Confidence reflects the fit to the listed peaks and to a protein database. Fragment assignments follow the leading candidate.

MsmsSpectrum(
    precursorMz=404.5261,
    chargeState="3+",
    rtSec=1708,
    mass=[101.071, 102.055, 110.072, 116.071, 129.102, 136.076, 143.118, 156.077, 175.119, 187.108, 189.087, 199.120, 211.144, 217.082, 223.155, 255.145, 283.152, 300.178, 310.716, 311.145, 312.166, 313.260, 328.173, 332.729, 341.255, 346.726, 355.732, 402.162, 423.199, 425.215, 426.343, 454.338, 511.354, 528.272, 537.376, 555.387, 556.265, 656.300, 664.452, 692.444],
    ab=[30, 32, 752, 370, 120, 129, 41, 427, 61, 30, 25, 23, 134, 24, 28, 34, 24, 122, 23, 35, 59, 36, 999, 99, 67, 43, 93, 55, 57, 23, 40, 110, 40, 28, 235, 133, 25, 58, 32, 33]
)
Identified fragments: 156.077 y1 +H; 255.145 y2 +V; 312.166 y3 +G; 656.300 y6 +SEQ; 328.173 b3 +RGN; 556.265 b5 +PM; 423.199 y4-17; 311.145 b3-17; 300.178 a3; 528.272 a5; 189.087 internal SE-28; 217.082 internal SE; 402.162 internal SEQG; 101.071 imm Q; 102.055 imm E; 110.072 imm H
Proposed sequence: RGNPMSEQGVH
Assignment confidence: 0.98
Could also be: none in contention
PTMs: none
Calculated mass: 1210.5513 Da
Share of listed intensity explained: 58%
Bonds covered: 5 of 10
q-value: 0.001
Specificity: one end was not made by the enzyme
Order taken from the database: R1-N3, P4-M5, S6-Q8

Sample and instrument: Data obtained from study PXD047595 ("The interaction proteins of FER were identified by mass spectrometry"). The origin of the sample is Arabidopsis thaliana. Sample conditions: genotype: FER-GFP transgenic; treatment: FER-GFP pull-down. The digest was prepared with trypsin. Acquisition details: instrument Q Exactive Plus, fragmentation HCD.